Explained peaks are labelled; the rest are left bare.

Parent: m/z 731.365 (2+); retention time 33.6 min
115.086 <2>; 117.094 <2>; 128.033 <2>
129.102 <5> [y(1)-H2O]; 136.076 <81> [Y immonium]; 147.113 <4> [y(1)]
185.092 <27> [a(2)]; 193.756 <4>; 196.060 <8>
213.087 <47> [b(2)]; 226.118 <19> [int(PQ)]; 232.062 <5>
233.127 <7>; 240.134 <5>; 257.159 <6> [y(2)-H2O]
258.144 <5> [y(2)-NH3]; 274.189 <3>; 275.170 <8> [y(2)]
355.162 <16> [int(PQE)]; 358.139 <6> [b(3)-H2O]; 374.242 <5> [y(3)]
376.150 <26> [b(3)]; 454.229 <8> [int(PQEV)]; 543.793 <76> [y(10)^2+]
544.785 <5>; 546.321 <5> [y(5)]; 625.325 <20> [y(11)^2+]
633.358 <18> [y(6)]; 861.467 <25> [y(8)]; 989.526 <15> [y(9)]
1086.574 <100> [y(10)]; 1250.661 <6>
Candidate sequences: {"DPYPQEVSATVQK": 0.99}
Elemental formula: C64H100N16O23
From protein: Ferrochelatase, mitochondrial (FECH, P22830)
Protein positions: 274-286
Taxon: Homo sapiens
Measured neutral mass: 1460.715 Da
Residues whose order the peaks leave open: D1-P2, E6-V7, A9-T10

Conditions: The biological source of the sample is Homo sapiens. Fragmentation was done with HCD.